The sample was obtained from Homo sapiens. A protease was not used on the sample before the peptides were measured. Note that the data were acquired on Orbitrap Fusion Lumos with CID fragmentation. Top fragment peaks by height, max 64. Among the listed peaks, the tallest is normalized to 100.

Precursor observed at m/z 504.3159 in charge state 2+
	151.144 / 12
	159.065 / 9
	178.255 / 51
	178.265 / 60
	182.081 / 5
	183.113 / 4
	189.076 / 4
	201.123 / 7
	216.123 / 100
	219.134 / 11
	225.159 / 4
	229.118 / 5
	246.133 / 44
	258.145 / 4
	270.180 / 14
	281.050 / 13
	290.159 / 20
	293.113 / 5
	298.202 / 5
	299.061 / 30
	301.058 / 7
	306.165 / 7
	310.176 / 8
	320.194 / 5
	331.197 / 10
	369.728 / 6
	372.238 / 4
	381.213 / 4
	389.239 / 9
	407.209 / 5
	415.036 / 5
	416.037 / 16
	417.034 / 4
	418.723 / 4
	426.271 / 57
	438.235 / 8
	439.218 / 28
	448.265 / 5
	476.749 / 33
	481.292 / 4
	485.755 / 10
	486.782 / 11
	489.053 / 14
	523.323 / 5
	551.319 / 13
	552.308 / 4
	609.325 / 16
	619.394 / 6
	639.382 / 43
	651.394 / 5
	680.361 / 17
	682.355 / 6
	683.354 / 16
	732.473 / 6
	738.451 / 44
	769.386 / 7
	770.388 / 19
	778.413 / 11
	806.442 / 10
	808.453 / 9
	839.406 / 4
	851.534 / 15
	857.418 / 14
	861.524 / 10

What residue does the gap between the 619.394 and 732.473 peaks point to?
The residue matching the gap of 113.079 is leucine or isoleucine (L/I), residue mass 113.084.

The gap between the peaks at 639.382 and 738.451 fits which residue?
Difference 99.069, in line with valine (V) (residue mass 99.068).

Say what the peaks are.
y2-18	258.145
b3	270.180
y5^2	320.194
y6^2	369.728
y3	389.239
y7^2	426.271
b6	619.394
y5	639.382
b7	732.473
y6	738.451
y7	851.534
b8	861.524

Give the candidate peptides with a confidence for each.
GVIVHIIEK (confidence 0.99)

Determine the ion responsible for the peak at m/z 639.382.
m/z 639.382 = y5; the last 5 residues (HIIEK), charge 1+.

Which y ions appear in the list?
y3, y5, y6 and y7.

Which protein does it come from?
Proteasome subunit beta type-3 (PSMB3, P49720), residues 184 to 192.